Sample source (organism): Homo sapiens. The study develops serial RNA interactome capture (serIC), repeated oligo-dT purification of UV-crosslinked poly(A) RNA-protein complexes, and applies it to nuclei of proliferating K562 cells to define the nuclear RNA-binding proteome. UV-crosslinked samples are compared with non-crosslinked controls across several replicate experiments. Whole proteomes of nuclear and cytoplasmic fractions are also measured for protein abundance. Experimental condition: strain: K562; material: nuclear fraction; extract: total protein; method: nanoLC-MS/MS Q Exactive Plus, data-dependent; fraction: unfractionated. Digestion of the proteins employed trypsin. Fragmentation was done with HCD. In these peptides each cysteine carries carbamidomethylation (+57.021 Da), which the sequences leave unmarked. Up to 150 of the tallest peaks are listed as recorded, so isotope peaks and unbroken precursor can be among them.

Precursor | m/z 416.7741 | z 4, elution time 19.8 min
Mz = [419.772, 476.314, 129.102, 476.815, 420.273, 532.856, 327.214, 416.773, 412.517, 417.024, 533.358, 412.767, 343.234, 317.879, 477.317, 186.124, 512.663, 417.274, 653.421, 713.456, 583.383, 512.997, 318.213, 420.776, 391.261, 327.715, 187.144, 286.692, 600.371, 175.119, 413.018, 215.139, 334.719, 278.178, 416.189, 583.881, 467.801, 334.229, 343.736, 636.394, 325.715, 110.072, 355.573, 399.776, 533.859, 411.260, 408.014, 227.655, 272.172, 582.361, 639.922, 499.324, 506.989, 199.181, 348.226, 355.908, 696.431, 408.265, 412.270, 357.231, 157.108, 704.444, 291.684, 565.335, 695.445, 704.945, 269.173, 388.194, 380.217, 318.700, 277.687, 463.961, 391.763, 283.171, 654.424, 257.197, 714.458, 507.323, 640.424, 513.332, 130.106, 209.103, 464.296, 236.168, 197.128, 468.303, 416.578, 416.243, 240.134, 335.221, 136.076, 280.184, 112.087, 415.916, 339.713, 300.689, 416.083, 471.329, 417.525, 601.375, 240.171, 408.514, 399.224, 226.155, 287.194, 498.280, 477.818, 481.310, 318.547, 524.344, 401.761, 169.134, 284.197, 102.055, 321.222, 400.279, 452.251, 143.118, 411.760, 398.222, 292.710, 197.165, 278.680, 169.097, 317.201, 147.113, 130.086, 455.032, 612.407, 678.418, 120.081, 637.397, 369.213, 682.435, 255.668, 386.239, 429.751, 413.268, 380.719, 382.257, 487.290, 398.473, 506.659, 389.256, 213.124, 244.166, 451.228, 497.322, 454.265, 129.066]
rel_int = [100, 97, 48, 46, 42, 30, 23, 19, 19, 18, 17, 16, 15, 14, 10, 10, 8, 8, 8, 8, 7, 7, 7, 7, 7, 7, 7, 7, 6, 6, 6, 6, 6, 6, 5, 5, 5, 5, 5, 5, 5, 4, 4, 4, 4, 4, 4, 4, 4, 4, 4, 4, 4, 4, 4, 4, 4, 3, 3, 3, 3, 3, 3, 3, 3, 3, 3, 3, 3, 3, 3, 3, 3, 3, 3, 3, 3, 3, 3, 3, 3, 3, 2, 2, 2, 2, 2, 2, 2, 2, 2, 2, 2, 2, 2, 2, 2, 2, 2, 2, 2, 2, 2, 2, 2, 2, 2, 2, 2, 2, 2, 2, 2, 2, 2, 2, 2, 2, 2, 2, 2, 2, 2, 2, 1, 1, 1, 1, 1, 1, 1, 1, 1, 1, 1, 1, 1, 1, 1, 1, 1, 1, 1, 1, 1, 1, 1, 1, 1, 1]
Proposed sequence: KKELTLLGKPKRPR [99%]
Mods: none
Calculated mass: 1663.0621 Da
Intensity explained: 81%
Protein: Transcription factor A, mitochondrial (TFAM, Q00059)
Organism: Homo sapiens
Observed mass: 1663.067 Da
Residues the ladder does not order: P10-R12
What each peak is: [(102.055, "immonium E"), (112.087, "immonium R-NH3"), (129.102, "b2++"), (157.108, "y1-H2O+"), (175.119, "y1+"), (186.124, "internal GK"), (187.144, "internal LT-CO"), (197.128, "internal LT-H2O"), (215.139, "internal LT"), (226.155, "internal KP"), (240.171, "b2-NH3+"), (257.197, "b2+"), (272.172, "y2+"), (280.184, "y7+++"), (284.197, "internal LLG"), (291.684, "b5-H2O++"), (300.689, "b5++"), (317.879, "y8+++"), (318.213, "y8+++ isotope"), (318.547, "y8+++ 2nd isotope"), (318.700, "y5-NH3++"), (327.214, "y5++"), (327.715, "y5++ isotope"), (348.226, "b6-H2O++"), (355.573, "y9+++"), (355.908, "y9+++ isotope"), (357.231, "b6++"), (369.213, "b3-NH3+"), (382.257, "internal PKR"), (386.239, "b3+"), (389.256, "y10+++"), (391.261, "y6++"), (391.763, "y6++ isotope"), (411.260, "y7-NH3++"), (411.760, "y7-NH3++ isotope"), (412.270, "precursor-H2O++++"), (412.517, "precursor-NH3++++"), (412.767, "precursor-NH3++++ isotope"), (413.018, "precursor-NH3++++ 2nd isotope"), (413.268, "precursor-NH3++++ 3rd isotope"), (416.773, "precursor++++"), (417.024, "precursor++++ isotope"), (417.274, "precursor++++ 2nd isotope"), (417.525, "precursor++++ 3rd isotope"), (419.772, "y7++"), (420.273, "y7++ isotope"), (420.776, "y7++ 2nd isotope"), (467.801, "y8-NH3++"), (468.303, "y8-NH3++ isotope"), (471.329, "a4+"), (476.314, "y8++"), (476.815, "y8++ isotope"), (477.317, "y8++ 2nd isotope"), (477.818, "y8++ 3rd isotope"), (481.310, "b4-H2O+"), (497.322, "b13+++"), (499.324, "b4+"), (512.663, "y13+++"), (512.997, "y13+++ isotope"), (513.332, "y13+++ 2nd isotope"), (524.344, "y9-NH3++"), (532.856, "y9++"), (533.358, "y9++ isotope"), (533.859, "y9++ 2nd isotope"), (582.361, "b5-H2O+"), (583.383, "y10++"), (583.881, "y10++ isotope"), (600.371, "b5+"), (601.375, "b5+ isotope"), (636.394, "y5-NH3+"), (637.397, "y5-NH3+ isotope"), (639.922, "y11++"), (640.424, "y11++ isotope"), (653.421, "y5+"), (654.424, "y5+ isotope"), (695.445, "b6-H2O+"), (696.431, "b6-NH3+"), (704.444, "y12++"), (704.945, "y12++ isotope"), (713.456, "b6+"), (714.458, "b6+ isotope")]